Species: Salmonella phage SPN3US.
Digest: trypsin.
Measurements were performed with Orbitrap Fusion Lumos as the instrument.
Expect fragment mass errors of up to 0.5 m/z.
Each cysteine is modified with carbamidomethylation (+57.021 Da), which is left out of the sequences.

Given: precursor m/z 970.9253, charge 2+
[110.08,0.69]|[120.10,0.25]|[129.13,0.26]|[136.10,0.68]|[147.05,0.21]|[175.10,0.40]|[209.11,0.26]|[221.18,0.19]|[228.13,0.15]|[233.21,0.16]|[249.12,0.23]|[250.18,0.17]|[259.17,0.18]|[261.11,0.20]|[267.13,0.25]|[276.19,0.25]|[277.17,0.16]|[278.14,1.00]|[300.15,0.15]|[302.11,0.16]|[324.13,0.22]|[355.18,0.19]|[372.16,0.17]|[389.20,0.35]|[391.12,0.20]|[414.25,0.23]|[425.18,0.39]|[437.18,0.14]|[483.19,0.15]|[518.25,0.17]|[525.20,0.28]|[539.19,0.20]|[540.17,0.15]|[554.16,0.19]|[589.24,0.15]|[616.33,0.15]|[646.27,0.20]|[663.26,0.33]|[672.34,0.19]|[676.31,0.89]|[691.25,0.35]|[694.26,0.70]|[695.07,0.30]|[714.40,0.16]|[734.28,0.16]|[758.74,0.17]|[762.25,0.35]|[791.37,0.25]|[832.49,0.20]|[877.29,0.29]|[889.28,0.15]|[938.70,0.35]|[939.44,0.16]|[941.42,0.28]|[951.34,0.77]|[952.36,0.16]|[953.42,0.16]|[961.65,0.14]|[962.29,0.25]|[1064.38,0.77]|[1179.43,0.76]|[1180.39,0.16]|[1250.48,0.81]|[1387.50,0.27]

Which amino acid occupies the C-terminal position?
Arginine [R].

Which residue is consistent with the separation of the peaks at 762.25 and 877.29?
The spacing of 115.04 matches aspartate (D), whose residue mass is 115.03.

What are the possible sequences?
1) YNFEHADICDSAEITR | firm, 99%

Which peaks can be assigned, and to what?
Imm-H (110.08), Imm-F (120.10), y(1) (175.10), y(2)-17 (259.17), b(2)-17 (261.11), y(2) (276.19), b(2) (278.14), y(3)-17 (372.16), y(3) (389.20), b(3) (425.18), y(4) (518.25), b(4) (554.16), y(5) (589.24), a(5) (663.26), y(6) (676.31), b(5) (691.25), y(12)^2+ (694.26), a(6) (734.28), y(13)^2+ (758.74), b(6) (762.25), y(7) (791.37), y(14)^2+ (832.49), b(7) (877.29), y(15)^2+ (889.28), y(8) (951.34), y(8) isotope (952.36), y(9) (1064.38), y(10) (1179.43), y(10) isotope (1180.39), y(11) (1250.48), y(12) (1387.50)

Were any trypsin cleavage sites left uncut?
Count: 0.